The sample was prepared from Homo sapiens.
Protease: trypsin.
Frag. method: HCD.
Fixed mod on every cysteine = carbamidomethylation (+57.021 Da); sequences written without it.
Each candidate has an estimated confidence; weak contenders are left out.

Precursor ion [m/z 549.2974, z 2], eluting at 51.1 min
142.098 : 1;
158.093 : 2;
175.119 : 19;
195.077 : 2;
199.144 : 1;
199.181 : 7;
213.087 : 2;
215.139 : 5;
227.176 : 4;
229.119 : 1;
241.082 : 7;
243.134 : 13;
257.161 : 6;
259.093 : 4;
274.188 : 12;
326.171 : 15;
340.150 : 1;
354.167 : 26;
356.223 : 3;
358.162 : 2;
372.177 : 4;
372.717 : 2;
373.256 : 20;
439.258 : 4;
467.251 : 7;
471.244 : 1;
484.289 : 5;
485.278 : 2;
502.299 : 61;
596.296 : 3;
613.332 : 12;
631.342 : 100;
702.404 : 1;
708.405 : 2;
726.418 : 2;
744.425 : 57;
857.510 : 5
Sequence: (pyro)-QEILEEVVR
Assignment confidence: 99%
Modified residues: cyclisation to pyroglutamate on the N-terminus
Calculated monoisotopic mass: 1096.5764 Da
Precursor mass error: +3.5 ppm
Protein match: Ena/VASP-like protein (EVL, Q9UI08)
Peak annotations:
142.098 : 1 <unassigned>;
158.093 : 2 <y1-NH3>;
175.119 : 19 <y1>;
195.077 : 2 <unassigned>;
199.144 : 1 <int. VV>;
199.181 : 7 <int. IL-CO>;
213.087 : 2 <a2>;
215.139 : 5 <int. EI-CO>;
227.176 : 4 <int. IL>;
229.119 : 1 <int. EV>;
241.082 : 7 <b2>;
243.134 : 13 <int. EI>;
257.161 : 6 <y2-NH3>;
259.093 : 4 <int. EE>;
274.188 : 12 <y2>;
326.171 : 15 <a3>;
340.150 : 1 <int. EEV-H2O>;
354.167 : 26 <b3>;
356.223 : 3 <unassigned>;
358.162 : 2 <int. EEV>;
372.177 : 4 <int. LEE>;
372.717 : 2 <y6++>;
373.256 : 20 <y3>;
439.258 : 4 <a4>;
467.251 : 7 <b4>;
471.244 : 1 <int. LEEV>;
484.289 : 5 <y4-H2O>;
485.278 : 2 <y4-NH3>;
502.299 : 61 <y4>;
596.296 : 3 <b5>;
613.332 : 12 <y5-H2O>;
631.342 : 100 <y5>;
702.404 : 1 <unassigned>;
708.405 : 2 <unassigned>;
726.418 : 2 <y6-H2O>;
744.425 : 57 <y6>;
857.510 : 5 <y7>